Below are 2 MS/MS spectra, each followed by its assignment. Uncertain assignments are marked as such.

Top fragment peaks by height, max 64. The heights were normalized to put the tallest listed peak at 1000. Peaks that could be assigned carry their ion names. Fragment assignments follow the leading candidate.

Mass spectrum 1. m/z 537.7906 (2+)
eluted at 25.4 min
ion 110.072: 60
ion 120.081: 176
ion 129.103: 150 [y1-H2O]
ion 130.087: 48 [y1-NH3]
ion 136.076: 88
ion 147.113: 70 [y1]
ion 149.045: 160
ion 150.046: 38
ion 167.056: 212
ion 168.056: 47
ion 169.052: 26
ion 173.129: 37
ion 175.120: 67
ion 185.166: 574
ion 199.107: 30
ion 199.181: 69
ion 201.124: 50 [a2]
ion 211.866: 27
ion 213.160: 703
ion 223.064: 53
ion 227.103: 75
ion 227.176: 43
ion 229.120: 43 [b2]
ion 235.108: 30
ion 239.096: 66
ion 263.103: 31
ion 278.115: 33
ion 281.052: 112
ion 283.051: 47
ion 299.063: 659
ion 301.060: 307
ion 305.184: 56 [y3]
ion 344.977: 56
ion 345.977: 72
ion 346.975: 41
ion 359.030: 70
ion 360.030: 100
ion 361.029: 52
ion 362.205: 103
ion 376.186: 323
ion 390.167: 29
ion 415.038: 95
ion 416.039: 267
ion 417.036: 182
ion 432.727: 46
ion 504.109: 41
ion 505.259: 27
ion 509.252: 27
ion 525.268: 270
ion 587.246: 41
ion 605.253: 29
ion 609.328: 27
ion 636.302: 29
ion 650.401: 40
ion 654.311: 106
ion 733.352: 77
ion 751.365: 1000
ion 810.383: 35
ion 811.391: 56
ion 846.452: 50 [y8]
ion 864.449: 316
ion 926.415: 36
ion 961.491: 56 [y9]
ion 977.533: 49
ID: IDELDAIGTK
Match confidence: very low, 30%
Other possibilities: IDEIDAIGTK (very low, 30%); something unlisted (low, 40%)
The sequence fits with Ile and with Leu.

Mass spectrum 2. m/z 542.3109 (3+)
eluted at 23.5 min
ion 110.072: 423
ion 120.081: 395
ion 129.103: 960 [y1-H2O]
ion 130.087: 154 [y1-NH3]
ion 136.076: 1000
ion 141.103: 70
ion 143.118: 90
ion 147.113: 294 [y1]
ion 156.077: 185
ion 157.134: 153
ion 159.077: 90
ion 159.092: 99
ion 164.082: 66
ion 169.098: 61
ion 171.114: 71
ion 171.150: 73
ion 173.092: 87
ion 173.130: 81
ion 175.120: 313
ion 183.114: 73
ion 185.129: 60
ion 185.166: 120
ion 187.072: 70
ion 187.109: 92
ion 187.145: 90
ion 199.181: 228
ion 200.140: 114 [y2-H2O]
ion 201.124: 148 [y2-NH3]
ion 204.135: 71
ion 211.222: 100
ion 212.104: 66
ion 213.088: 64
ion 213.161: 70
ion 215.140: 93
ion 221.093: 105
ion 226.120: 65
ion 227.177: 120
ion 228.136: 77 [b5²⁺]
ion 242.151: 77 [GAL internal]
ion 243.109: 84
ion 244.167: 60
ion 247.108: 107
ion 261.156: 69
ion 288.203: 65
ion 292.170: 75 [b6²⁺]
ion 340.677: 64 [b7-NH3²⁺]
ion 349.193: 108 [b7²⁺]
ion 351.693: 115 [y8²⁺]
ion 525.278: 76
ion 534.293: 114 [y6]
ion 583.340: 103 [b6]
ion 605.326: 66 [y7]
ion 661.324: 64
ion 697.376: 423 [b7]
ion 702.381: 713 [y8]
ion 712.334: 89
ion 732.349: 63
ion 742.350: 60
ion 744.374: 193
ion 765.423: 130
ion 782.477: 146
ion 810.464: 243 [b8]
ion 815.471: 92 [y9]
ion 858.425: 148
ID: GRGALQNIIPASTGAAK
Match confidence: very high, 99%
Protein match: Glyceraldehyde-3-phosphate dehydrogenase (GAPDH, P04406)
Species: Homo sapiens
Stretches of unproven order: G1-L5, S12-A16

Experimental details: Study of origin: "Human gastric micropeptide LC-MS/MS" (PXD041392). The sample analysed here came from Homo sapiens. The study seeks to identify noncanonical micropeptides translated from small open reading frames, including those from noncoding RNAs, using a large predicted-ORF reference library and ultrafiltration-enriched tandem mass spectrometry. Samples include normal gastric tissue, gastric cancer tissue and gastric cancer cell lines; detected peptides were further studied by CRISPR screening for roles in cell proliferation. Cleavage enzyme: trypsin. The mass spectrometer was Orbitrap Fusion Lumos.